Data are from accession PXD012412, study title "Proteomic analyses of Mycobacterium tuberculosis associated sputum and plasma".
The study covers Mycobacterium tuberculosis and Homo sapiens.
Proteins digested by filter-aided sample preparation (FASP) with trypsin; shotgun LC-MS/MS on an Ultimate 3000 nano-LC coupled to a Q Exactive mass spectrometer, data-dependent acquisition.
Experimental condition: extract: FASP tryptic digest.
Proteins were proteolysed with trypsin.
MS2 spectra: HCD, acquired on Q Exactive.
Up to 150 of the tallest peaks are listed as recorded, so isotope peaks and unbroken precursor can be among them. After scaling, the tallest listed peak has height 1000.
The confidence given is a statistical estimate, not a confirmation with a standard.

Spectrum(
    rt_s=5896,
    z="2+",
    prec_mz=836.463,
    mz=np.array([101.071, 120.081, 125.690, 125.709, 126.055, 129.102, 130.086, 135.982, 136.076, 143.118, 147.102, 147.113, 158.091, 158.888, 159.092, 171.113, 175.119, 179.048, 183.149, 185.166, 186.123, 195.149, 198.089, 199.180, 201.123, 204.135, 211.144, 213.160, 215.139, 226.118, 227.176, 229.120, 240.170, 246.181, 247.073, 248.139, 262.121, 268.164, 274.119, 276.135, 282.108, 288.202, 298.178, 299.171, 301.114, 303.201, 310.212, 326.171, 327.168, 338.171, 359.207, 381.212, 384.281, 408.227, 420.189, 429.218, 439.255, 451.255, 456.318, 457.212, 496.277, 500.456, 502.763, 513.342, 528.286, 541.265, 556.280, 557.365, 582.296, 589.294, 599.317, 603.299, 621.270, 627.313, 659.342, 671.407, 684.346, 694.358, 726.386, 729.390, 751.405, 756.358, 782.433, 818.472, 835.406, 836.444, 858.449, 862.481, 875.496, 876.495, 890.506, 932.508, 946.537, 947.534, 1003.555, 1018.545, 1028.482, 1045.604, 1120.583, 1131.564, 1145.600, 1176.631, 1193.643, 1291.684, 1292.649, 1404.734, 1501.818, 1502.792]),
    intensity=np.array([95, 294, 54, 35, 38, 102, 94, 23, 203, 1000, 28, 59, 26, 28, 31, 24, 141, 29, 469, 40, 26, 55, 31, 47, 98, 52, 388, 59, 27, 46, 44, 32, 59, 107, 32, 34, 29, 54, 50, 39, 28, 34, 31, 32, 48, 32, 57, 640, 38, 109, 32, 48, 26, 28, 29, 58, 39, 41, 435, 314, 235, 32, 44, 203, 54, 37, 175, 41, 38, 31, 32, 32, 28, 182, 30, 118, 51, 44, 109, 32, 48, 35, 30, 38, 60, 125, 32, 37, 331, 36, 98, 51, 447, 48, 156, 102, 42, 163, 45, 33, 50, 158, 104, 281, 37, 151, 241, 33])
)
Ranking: {"(cam)-IPLDMVAGFNTPLVK": "90%"}
Mods: carbamidomethylation on the N-terminus
Calculated mass: 1670.9066 Da
Intensity explained: 68%
From protein: BPI fold-containing family B member 1 (BPIFB1, Q8TDL5)
Position in protein: 112-126
Precursor neutral mass: 1670.911 Da
Order not fixed by the main ion series: P12-L13
Peak identities: 147.113: y1 | 246.181: y2 | 456.318: y4 | 557.365: y5 | 671.407: y6 | 818.472: y7 | 875.496: y8 | 946.537: y9 | 1045.604: y10 | 1176.631: y11 | 1291.684: y12 | 1404.734: y13 | 1501.818: y14 | 751.405: y14^2 | 171.113: b1 | 268.164: b2 | 496.277: b4 | 627.313: b5 | 726.386: b6 | 129.102: y1-18 | 130.086: y1-17 | 694.358: y13-17^2 | 143.118: a1 | 240.170: a2 | 599.317: a5 | 183.149: int. PL-28 | 185.166: int. LV-28 | 201.123: int. LD-28 | 211.144: int. PL | 213.160: int. LV | 229.120: int. LD | 247.073: int. DM | 276.135: int. AGF | 310.212: int. PLV | 326.171: int. PLD | 420.189: int. GFNT | 457.212: int. PLDM | 556.280: int. PLDMV | 120.081: F immonium | 876.495: y8 M+1 | 947.534: y9 M+1